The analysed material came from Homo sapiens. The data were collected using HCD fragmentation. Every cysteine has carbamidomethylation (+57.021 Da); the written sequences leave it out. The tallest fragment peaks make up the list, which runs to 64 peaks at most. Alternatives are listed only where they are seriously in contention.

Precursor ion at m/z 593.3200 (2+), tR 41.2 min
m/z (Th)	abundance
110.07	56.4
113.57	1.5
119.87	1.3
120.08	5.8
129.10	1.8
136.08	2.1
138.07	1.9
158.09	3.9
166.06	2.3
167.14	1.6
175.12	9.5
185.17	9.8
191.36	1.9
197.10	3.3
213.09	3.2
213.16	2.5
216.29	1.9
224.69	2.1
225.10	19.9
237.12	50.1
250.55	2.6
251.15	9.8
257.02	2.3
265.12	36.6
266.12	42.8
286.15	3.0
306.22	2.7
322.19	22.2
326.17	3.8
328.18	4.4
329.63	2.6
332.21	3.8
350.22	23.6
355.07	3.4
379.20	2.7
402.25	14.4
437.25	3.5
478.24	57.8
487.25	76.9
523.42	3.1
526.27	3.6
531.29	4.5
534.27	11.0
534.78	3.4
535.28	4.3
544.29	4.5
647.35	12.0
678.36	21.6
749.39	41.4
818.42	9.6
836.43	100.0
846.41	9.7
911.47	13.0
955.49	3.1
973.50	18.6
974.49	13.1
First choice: VLHSAFEVGAR
Estimated confidence: 90%
Also possible: none
Chemical formula: C53H84N16O15; Monoisotopic mass: 1184.6302 Da; Precursor error: -4.0 ppm; Share of listed intensity explained: 63%; Backbone bonds with an ion: 7 of 10; Protein's organism: Homo sapiens; Neutral mass: 1184.625 Da; Residues whose order the peaks leave open: V1-L2, V8-A10
Ion assignments:
ion	m/z
y1	175.12
y4	402.25
y5	531.29
y6	678.36
y7	749.39
y8	836.43
y9^2	487.25
b2	213.16
b3	350.22
b4	437.25
y1-NH3	158.09
y3-NH3	286.15
y8-H2O	818.42
y9-H2O^2	478.24
y10-H2O^2	534.78
y10-NH3^2	535.28
b3-H2O	332.21
a2	185.17
int(HS-CO)	197.10
int(HS)	225.10
int(LH)	251.15
Imm-H	110.07
Imm-F	120.08